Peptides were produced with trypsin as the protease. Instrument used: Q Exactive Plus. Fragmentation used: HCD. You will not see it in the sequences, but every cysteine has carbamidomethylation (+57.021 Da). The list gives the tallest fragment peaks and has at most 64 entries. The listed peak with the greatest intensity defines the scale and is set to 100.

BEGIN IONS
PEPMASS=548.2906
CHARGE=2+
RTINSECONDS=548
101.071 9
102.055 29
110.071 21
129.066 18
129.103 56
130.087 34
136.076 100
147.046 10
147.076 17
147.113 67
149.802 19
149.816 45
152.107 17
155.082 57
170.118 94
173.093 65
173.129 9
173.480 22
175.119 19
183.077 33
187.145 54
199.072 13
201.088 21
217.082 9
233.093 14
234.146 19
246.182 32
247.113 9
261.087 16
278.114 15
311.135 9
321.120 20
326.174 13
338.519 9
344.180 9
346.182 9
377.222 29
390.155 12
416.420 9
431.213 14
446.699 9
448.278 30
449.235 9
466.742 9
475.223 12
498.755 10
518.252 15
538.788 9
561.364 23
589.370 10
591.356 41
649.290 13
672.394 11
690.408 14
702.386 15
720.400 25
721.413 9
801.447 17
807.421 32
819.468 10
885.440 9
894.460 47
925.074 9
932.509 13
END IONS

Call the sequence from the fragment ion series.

Neutral mass 1094.567 Da (precursor m/z 548.2906, 2+).

With water plus a proton (19.018) as the starting point, the y ladder from the C-terminus reads:
y1 147.113: +128.095 = K
y2 234.146: +87.033 = S
y ion 448.278: +214.132 = possibly L/I + T (order not shown)
y ion 561.364: +113.086 = L/I
y ion 690.408: +129.044 = E
y ion 932.509: +242.101 = possibly N + Q (order not shown)
From the final y ion to the full peptide (MH+): 163.06 = Y

Combined: Y{242.101}EL{214.132}SK. These steps give only the mass of each gap. Each L may be isoleucine.

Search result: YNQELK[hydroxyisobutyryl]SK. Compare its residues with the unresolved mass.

NQ weighs 242.102, for the gap of 242.101.
K[hydroxyisobutyryl] weighs 214.132, for the gap of 214.132.
The peptide's calculated mass is 1094.561 Da.

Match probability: 90%
Annotation: imm Q at 101.071, imm E at 102.055, y1-H2O+ at 129.103, y1-NH3+ at 130.087, imm Y at 136.076, y1+ at 147.113, y2+ at 234.146, b2-NH3+ at 261.087, b2+ at 278.114, y3+ at 448.278, y4+ at 561.364, y5-H2O+ at 672.394, y5+ at 690.408, y6-NH3+ at 801.447, y7+ at 932.509